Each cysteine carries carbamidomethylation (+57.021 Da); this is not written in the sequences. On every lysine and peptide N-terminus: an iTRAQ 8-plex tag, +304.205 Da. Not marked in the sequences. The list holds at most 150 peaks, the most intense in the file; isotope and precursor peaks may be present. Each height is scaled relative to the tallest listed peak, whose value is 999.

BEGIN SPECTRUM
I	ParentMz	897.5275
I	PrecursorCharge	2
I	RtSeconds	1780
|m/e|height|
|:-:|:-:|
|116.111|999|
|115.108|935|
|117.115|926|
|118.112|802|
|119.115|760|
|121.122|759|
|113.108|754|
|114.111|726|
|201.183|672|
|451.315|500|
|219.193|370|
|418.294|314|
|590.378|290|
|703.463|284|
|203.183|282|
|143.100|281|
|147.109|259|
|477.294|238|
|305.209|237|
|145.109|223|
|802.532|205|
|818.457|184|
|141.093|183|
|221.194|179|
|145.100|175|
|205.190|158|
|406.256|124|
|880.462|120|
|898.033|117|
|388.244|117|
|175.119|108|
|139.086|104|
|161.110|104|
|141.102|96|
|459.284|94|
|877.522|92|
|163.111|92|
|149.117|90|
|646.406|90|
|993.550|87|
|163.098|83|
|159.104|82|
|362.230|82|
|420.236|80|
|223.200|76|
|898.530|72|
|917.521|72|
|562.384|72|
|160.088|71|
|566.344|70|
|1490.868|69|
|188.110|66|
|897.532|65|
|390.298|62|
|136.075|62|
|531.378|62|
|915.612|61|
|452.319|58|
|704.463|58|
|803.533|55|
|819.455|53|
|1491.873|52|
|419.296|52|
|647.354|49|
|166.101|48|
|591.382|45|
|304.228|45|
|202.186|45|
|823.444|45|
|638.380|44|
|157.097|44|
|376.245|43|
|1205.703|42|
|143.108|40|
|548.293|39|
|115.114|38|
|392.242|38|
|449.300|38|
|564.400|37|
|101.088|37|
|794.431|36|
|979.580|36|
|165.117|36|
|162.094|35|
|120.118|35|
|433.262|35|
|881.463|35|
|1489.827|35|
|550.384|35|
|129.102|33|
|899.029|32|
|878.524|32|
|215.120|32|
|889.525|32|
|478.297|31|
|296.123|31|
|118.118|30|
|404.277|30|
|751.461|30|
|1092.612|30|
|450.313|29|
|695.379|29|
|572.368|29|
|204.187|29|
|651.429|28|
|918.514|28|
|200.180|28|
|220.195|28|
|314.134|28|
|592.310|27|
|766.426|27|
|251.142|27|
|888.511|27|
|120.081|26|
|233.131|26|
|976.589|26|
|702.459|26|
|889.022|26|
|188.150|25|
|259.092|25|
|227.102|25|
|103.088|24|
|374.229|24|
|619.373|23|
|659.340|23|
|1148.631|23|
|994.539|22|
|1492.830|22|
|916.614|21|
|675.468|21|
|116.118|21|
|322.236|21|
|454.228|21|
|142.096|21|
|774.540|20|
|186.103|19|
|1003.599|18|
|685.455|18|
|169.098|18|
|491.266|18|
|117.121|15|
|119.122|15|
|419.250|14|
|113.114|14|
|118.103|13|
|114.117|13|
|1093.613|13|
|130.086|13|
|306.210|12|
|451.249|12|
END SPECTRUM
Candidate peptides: {"IIN[Deamidated]GDVPESLK": 0.99}
Mods: deamidation on N3
Calculated mass: 1793.0396 Da
Share of listed intensity explained: 52%
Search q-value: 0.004
Source protein: Chaperone protein ClpB (clpB, B0JQ24)
Protein's organism: Microcystis aeruginosa
Observed mass: 1793.040 Da
Order taken from the database: G4-D5, P7-E8
Matched peaks:
reporter 116.111
reporter 115.108
reporter 117.115
reporter 118.112
reporter 119.115
reporter 121.122
reporter 113.108
reporter 114.111
y1 451.315
b1 418.294
cleaved tag 305.209
b5 818.457
y5 877.522
b3 646.406
b6 917.521
a1 390.298
b2 531.378
y1 M+1 452.319
b5 M+1 819.455
b1 M+1 419.296
reporter 115.114
y2 564.400
reporter 120.118
y5 M+1 878.524
a6 889.525
reporter 118.118
y3 651.429
prec-H2O++ 888.511
y6 976.589
y8 1148.631
reporter 116.118
reporter 117.121
reporter 119.122
reporter 113.114
reporter 118.103
reporter 114.117
cleaved tag M+1 306.210

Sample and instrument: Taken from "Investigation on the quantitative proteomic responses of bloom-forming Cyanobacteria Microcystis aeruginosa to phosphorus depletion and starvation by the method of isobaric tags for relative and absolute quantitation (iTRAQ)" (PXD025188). Derived from Microcystis aeruginosa. Cells ground in liquid nitrogen, TCA/acetone precipitation, SDT lysis, FASP trypsin digestion, 8-plex iTRAQ labelling, pooled, SCX fractionation into 15 fractions, C18 nanoLC-MS/MS (60 min) on Q Exactive, positive mode, top-10 HCD. The protease here was trypsin. Recorded with HCD fragmentation (instrument: Q Exactive HF).